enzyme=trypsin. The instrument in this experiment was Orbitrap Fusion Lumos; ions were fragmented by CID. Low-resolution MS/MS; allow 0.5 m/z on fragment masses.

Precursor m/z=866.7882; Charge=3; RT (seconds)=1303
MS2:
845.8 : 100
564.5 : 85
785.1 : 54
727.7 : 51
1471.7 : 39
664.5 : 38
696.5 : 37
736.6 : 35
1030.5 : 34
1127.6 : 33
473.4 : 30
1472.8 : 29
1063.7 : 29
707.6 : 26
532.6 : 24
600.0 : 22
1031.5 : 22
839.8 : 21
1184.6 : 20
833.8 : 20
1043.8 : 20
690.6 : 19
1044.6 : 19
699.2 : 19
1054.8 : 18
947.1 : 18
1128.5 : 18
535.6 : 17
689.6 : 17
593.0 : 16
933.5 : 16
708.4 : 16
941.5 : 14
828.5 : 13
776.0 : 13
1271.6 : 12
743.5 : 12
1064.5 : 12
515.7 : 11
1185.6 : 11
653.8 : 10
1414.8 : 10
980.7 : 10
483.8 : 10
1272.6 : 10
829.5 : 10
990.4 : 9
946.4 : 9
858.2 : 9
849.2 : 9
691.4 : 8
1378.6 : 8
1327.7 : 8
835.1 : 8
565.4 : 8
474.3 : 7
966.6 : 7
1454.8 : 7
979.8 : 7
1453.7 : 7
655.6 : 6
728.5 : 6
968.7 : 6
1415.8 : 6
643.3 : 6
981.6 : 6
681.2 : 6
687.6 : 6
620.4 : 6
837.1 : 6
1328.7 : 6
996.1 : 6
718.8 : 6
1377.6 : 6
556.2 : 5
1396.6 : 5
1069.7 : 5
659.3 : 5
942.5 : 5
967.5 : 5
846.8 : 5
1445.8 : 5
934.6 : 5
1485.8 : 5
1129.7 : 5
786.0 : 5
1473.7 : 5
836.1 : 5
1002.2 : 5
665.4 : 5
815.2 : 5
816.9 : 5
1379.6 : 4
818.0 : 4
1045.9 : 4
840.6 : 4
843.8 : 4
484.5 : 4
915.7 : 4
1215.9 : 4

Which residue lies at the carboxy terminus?
It is lysine (K).

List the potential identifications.
[TMT6plex]-LYQGHLQEESGPPPESM[Oxidation]PK[TMT6plex]
P(correct): 0.99

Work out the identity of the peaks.
473.4 [y2]; 474.3 [y2 13C]; 515.7 [y7^2]; 535.6 [b7^2]; 564.5 [y8^2]; 593.0 [y9^2]; 600.0 [b8^2]; 620.4 [y3]; 664.5 [b9^2]; 727.7 [b11-H2O^2]; 736.6 [b11^2]; 776.0 [b12-H2O^2]; 785.1 [b12^2]; 828.5 [b5]; 933.5 [y6]; 934.6 [y6 13C]; 941.5 [b6]; 942.5 [b6 13C]; 946.4 [b15^2]; 1030.5 [y7]; 1031.5 [y7 13C]; 1063.7 [b17^2]; 1069.7 [b7]; 1127.6 [y8]; 1184.6 [y9]; 1185.6 [y9 13C]; 1271.6 [y10]; 1272.6 [y10 13C]; 1327.7 [b9]; 1328.7 [b9 13C]; 1414.8 [b10]; 1415.8 [b10 13C]; 1471.7 [b11]; 1472.8 [b11 13C]

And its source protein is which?
Small ribosomal subunit protein mS40 (MRPS18B, Q9Y676), residues 219 to 237.

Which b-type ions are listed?
b5, b6, b7, b8, b9, b10, b11, b12, b15 and b17.

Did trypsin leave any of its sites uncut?
None were missed.